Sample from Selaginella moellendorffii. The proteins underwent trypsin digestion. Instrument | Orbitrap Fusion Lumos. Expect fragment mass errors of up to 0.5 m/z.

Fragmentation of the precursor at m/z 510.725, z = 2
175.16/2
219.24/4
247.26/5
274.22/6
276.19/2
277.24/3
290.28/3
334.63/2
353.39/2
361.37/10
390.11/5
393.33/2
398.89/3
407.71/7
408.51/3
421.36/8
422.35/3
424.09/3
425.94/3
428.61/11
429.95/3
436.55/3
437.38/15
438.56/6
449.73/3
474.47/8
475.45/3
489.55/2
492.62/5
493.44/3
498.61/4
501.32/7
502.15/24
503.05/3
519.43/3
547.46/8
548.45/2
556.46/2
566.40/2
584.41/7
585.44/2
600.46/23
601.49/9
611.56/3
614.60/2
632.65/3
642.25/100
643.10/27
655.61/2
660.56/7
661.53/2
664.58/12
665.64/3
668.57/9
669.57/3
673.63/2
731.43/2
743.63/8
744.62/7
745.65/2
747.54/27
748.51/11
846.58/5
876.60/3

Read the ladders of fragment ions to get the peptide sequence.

In neutral form, the 2+ precursor at m/z 510.725 has a mass of 1019.435 Da.

Reading from the C-terminal end, the y series starts at water plus a proton (19.018):
y2 290.28: +271.26 = a gap, perhaps D + R
y3 437.38: +147.10 = F
y4 600.46: +163.08 = Y
y5 747.54: +147.08 = F
y6 876.60: +129.06 = E
Going from the last y ion to the whole peptide (MH+): 143.84 = a gap, perhaps G + S

The b ladder begins at 1.007 (a proton) and is read from the N-terminus:
b? 274.22: +273.21 = a gap, perhaps S + W
b? 421.36: +147.14 = F
b? 584.41: +163.05 = Y
b? 731.43: +147.02 = F
b? 846.58: +115.15 = D
Mass difference, last b ion to MH+ minus H2O: 155.85 = R

These singly charged ions give only part of the sequence: <gap 143.84>EFYFDR.

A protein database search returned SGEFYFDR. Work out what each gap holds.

143.84 Da is SG, whose residues add up to 144.053.
Whole peptide: calculated 1019.435 Da, measured 1019.435.

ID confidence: very strong, 99%
Fragment matches: {"747.54": "y5+", "502.15": "p-H2O++", "600.46": "y4+", "437.38": "y3+", "748.51": "y5+ 13C", "601.49": "y4+ 13C", "421.36": "b4+", "584.41": "b5+", "274.22": "b3+", "438.56": "y3+ 13C", "846.58": "b7+", "290.28": "y2+", "876.60": "y6+", "422.35": "b4+ 13C", "393.33": "a4+", "585.44": "b5+ 13C", "731.43": "b6+", "566.40": "b5-H2O+"}